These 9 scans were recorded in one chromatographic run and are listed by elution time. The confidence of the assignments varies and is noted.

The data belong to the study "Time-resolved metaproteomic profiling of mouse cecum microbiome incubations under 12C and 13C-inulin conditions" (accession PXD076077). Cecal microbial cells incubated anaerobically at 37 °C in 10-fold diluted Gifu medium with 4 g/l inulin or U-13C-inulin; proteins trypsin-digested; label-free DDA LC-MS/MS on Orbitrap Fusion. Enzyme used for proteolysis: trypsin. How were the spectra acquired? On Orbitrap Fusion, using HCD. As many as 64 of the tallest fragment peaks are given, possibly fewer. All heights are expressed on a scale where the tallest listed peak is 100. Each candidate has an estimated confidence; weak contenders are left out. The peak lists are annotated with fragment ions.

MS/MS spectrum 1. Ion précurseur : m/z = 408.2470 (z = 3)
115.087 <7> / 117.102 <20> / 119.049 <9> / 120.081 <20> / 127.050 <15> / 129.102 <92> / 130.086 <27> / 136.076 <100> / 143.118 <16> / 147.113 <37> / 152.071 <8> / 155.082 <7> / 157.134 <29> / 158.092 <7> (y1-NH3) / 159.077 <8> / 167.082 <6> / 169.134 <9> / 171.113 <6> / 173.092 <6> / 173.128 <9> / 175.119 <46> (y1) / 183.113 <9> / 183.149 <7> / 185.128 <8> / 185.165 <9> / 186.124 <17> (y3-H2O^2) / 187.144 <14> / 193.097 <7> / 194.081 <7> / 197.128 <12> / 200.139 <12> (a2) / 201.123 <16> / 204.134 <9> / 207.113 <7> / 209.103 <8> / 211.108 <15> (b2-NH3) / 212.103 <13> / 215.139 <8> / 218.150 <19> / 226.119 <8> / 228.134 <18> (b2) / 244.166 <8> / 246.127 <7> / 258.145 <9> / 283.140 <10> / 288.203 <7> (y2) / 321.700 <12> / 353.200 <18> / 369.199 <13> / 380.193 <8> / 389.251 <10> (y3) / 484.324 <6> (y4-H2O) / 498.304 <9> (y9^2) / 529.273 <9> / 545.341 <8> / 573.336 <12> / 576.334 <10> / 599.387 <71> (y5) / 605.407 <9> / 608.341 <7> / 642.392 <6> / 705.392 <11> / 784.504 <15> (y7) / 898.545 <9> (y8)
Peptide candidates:
- VQPNGKPLTIR - 0.99
Calculated monoisotopic mass: 1221.7194 Da
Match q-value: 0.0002
Residues whose order the peaks leave open: V1-Q2, G5-K6, P7-L8

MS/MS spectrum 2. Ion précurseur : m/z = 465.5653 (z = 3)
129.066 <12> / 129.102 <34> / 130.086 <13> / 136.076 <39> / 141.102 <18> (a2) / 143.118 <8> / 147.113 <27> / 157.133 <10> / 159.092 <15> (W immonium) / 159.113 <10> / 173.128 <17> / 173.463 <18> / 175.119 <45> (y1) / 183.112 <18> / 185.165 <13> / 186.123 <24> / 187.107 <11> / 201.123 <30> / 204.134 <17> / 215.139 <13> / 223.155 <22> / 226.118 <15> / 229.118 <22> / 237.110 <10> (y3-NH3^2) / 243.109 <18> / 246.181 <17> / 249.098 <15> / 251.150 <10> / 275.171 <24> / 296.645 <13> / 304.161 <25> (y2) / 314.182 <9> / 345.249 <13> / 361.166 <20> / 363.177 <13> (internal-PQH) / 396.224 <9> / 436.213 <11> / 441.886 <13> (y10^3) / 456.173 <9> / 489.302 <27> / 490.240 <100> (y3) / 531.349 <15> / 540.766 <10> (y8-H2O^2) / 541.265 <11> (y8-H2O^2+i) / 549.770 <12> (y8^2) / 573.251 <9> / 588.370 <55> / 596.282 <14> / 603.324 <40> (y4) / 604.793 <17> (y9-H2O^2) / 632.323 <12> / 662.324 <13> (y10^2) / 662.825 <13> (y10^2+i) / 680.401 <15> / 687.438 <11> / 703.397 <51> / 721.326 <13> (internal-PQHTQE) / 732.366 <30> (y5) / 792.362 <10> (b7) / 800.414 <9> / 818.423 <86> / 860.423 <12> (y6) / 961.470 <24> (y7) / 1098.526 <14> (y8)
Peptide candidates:
- APQHTQEIWER - 0.99
Calculated monoisotopic mass: 1393.6739 Da
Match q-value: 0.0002
Residues whose order the peaks leave open: P2-Q3

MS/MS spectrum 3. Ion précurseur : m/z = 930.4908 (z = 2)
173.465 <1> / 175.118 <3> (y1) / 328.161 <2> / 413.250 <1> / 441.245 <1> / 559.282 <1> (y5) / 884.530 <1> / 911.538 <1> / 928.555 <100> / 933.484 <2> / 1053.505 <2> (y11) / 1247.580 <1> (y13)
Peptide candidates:
- LALTLTGHGAHASAPETGR - 0.60
- something unlisted - 0.40

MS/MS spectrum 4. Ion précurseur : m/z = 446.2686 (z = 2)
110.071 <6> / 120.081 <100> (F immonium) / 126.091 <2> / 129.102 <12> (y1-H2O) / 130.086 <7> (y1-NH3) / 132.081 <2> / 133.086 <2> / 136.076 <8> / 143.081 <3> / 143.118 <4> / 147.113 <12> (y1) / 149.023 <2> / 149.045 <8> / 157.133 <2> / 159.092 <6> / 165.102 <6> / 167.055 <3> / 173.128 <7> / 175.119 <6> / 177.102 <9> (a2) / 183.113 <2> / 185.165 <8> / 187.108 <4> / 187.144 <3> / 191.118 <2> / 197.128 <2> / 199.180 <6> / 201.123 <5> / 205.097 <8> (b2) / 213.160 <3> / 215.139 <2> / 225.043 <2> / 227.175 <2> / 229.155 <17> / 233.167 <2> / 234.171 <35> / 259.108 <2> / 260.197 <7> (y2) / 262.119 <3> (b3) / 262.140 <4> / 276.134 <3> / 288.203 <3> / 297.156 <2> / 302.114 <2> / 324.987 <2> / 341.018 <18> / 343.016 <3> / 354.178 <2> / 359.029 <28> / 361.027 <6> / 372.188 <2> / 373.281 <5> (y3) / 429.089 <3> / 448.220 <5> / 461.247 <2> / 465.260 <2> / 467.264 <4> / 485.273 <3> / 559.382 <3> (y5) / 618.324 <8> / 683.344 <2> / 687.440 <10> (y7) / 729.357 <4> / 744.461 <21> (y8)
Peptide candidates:
- FGGASVLLK - 0.99
Calculated monoisotopic mass: 890.5226 Da
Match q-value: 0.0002
Residues whose order the peaks leave open: S5-V6

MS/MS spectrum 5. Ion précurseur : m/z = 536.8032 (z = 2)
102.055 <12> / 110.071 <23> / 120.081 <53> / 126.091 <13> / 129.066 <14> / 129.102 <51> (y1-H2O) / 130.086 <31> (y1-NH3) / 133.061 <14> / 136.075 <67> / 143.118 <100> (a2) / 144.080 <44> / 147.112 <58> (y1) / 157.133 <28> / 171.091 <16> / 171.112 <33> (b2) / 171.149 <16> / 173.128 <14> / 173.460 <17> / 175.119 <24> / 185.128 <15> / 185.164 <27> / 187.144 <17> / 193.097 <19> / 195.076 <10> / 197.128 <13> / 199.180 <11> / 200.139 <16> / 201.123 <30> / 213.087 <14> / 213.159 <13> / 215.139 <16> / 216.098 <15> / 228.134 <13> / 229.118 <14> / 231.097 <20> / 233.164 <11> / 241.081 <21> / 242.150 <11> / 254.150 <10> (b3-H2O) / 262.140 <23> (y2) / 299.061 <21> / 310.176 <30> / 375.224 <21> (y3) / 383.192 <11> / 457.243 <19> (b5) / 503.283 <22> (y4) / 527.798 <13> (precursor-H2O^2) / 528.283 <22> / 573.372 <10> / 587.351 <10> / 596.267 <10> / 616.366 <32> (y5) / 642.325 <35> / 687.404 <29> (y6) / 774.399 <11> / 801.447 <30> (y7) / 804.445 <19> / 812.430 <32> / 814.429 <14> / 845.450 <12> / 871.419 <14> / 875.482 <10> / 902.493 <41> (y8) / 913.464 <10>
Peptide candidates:
- GLTNALQIDK - 0.99
Calculated monoisotopic mass: 1071.5924 Da
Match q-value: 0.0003
Residues whose order the peaks leave open: G1-L2

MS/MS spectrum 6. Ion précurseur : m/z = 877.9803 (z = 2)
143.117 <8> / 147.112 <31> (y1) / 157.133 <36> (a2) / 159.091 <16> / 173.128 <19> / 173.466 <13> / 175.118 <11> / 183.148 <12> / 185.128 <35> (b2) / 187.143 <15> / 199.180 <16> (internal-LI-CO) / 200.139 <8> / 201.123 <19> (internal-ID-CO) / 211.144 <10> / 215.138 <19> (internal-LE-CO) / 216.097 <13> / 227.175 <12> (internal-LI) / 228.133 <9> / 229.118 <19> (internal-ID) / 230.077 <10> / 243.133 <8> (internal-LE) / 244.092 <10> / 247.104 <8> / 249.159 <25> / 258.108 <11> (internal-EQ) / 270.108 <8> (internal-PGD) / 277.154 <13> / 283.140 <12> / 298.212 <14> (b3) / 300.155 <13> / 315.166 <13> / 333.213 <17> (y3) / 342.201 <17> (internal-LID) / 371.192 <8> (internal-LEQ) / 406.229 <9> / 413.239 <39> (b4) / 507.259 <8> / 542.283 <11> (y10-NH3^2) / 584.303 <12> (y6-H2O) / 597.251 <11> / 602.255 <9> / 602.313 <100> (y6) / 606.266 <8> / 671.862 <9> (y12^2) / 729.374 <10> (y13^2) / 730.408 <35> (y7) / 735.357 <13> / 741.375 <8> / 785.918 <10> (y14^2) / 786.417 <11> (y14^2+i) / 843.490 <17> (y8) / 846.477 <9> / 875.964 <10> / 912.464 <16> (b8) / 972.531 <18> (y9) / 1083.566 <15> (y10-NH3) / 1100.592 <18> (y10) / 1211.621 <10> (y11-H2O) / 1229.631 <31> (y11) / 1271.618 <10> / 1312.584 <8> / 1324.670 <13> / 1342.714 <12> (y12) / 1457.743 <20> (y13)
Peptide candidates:
- ALIDLEQEIKPGDSVK - 0.99
Calculated monoisotopic mass: 1753.9462 Da
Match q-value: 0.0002
Residues whose order the peaks leave open: A1-L2, P11-D13, S14-V15

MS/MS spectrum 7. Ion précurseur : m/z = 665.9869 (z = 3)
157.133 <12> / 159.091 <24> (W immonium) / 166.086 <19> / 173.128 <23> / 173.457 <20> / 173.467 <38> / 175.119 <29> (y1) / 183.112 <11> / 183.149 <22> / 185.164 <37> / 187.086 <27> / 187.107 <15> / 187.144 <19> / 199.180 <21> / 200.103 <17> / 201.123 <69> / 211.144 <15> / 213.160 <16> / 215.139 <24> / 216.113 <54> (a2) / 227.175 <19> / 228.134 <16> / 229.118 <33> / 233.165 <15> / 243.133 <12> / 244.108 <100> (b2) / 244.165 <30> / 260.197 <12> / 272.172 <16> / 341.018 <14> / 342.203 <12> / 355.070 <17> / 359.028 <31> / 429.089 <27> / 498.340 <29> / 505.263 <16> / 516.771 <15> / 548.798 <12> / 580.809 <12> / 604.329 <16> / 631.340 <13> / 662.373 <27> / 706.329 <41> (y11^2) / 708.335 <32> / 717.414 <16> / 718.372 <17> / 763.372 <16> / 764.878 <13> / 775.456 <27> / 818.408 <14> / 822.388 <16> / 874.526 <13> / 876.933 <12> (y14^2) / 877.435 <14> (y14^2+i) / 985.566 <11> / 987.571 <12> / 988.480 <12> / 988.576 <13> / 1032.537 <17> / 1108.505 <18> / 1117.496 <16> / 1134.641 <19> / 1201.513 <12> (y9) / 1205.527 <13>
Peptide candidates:
- GWIDLPINYDKDEFDR - 0.90
Calculated monoisotopic mass: 1994.9374 Da
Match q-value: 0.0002
Residues whose order the peaks leave open: G1-W2, I3-L5, P6-I7, N8-D15

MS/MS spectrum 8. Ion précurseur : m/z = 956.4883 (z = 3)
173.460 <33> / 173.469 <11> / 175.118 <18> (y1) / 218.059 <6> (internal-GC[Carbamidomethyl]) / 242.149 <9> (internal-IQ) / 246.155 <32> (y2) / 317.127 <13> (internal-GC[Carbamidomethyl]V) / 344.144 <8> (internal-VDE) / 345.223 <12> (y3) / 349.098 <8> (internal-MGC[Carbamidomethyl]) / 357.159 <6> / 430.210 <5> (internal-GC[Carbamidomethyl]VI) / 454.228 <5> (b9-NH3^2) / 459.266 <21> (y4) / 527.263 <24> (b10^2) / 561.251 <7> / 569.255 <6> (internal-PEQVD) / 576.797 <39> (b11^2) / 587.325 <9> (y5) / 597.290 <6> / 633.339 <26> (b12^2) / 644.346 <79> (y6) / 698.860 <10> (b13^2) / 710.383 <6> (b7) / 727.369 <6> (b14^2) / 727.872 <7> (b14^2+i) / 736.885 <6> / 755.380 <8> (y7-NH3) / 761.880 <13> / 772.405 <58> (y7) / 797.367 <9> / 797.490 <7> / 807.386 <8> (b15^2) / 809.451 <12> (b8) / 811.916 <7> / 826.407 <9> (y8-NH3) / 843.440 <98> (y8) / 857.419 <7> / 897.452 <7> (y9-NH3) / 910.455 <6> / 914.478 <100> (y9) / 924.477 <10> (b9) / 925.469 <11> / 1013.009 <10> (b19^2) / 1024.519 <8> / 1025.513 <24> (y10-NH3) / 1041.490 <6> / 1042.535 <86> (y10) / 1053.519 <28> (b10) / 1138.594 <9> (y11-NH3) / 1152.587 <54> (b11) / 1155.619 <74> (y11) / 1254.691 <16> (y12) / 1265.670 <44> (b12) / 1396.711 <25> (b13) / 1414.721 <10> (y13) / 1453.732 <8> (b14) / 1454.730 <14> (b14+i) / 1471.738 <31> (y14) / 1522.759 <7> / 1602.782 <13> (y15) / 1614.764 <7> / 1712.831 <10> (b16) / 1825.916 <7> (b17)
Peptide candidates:
- AGVKPEQVDEVLMGC[Carbamidomethyl]VIQAAQGQNVAR - 0.99
Calculated monoisotopic mass: 2866.4429 Da
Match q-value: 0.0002
Residues whose order the peaks leave open: A1-Q7

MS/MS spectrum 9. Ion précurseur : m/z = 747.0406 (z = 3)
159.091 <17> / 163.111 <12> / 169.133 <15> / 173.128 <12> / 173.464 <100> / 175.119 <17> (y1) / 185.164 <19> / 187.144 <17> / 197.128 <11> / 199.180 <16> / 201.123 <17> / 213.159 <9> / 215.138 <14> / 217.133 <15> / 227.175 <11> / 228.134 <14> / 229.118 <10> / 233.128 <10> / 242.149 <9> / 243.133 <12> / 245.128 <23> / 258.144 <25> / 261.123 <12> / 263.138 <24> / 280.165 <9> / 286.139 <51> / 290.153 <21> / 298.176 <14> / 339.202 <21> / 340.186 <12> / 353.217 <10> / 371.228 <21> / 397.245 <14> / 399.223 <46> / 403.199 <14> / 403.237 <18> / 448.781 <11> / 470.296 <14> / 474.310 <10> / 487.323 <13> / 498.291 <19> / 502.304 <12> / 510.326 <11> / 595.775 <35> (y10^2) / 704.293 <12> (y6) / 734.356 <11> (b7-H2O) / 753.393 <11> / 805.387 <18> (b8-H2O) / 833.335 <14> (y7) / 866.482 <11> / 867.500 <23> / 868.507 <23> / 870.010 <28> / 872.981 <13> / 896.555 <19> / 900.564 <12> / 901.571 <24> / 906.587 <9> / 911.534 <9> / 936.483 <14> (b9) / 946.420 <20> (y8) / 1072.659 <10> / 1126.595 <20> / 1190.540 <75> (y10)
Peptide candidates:
- M[Oxidation]VFSVATALIPFLENDDANR - 0.90
Calculated monoisotopic mass: 2238.0991 Da
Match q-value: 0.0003
Residues whose order the peaks leave open: M1-L9, P11-F12, N15-N19